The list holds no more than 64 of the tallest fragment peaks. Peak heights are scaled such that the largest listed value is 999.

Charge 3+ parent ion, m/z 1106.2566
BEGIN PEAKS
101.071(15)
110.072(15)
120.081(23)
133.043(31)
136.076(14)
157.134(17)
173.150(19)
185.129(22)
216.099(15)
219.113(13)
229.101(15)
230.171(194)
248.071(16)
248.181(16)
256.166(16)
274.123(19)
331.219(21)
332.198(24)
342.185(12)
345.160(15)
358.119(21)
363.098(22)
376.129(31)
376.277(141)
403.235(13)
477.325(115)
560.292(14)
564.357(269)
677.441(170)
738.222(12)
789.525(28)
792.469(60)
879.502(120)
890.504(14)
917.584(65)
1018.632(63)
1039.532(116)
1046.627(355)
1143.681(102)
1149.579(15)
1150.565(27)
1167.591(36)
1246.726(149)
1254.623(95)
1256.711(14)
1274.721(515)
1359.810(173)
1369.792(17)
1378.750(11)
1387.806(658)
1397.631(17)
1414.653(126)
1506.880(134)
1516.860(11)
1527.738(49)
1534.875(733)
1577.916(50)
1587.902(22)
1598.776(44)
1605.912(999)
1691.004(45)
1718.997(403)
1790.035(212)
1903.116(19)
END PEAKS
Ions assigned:
ion	m/z
immonium Q	101.07
immonium F	120.08
immonium C(cam)	133.04
internal-AL-CO	157.13
internal-AL	185.13
internal-SQ	216.10
internal-FA	219.11
internal-PM	229.10
tag ion	230.17
internal-C[Carbamidomethyl]S	248.07
internal-ALA	256.17
internal-IC[Carbamidomethyl]	274.12
b1	331.22
internal-LFA	332.20
internal-PML	342.19
internal-AIC[Carbamidomethyl]	345.16
internal-C[Carbamidomethyl]SQ-H2O	358.12
internal-C[Carbamidomethyl]SD	363.10
internal-C[Carbamidomethyl]SQ	376.13
y1	376.28
internal-FALA	403.24
y2	477.33
internal-PMLFA	560.29
y3	564.36
y4	677.44
b3	789.53
y5	792.47
y6	879.50
b4	917.58
a5	1018.63
y7	1039.53
b5	1046.63
b6	1143.68
y8-H2O	1149.58
y8-NH3	1150.57
y8	1167.59
a7	1246.73
y9	1254.62
b7-H2O	1256.71
b7	1274.72
a8	1359.81
b8-H2O	1369.79
b8	1387.81
y10-NH3	1397.63
y10	1414.65
a9	1506.88
b9-H2O	1516.86
y11	1527.74
b9	1534.88
a10	1577.92
b10-H2O	1587.90
y12	1598.78
b10	1605.91
a11	1691.00
b11	1719.00
b12	1790.04
b13	1903.12
Potential peptides: {"[TMT6plex]-TTK[TMT6plex]QEPMLFALAIC[Carbamidomethyl]SQC[Carbamidomethyl]SDISTK[TMT6plex]": 0.99}
Bond coverage: 21 of 22 | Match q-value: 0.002 | Measured neutral mass: 3315.748 Da

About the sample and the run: The sample analysed here came from Homo sapiens. Protease: trypsin. Measured on Q Exactive HF-X. These are deconvoluted peaks, so an ion of higher charge, the precursor included, can appear at its 1+ m/z.